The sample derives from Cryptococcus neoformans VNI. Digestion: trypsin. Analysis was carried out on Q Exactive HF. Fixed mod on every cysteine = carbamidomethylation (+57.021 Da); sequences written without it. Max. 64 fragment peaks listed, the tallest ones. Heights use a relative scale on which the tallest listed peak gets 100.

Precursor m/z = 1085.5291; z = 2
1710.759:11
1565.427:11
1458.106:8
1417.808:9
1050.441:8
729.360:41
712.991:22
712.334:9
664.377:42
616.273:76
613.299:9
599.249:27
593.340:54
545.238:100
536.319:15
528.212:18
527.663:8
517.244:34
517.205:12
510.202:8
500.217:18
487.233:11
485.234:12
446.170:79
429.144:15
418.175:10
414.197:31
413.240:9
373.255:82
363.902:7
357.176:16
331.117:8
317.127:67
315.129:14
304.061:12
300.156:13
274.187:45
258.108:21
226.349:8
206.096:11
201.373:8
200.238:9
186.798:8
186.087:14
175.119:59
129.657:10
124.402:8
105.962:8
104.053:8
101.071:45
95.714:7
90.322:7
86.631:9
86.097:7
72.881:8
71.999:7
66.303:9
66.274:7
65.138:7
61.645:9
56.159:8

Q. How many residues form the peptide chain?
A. Residues: 20.

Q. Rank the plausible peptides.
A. MGQEVAIDSLGEEFAGYVVR - high

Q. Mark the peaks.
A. 175.119 = y_1 | 274.187 = y_2 | 373.255 = y_3 | 536.319 = y_4 | 593.340 = y_5 | 664.377 = y_6 | 317.127 = b_3 | 446.170 = b_4 | 545.238 = b_5 | 616.273 = b_6 | 729.360 = b_7 | 429.144 = b_4-17 | 528.212 = b_5-17 | 599.249 = b_6-17 | 712.334 = b_7-17 | 418.175 = a_4 | 517.244 = a_5 | 186.087 = int(GQ) | 258.108 = int(QE) | 300.156 = int(EVA) | 315.129 = int(GQE) | 357.176 = int(QEV) | 413.240 = int(EVAI) | 414.197 = int(GQEV) | 86.097 = L/I immonium | 101.071 = Q immonium | 104.053 = M immonium

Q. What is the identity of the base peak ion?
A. Identity of m/z 545.238: b_5 - the first 5 residues (MGQEV), charge 1+.

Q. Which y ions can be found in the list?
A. y1, y2, y3, y4, y5 and y6.

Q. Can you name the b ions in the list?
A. b3, b4, b5, b6 and b7.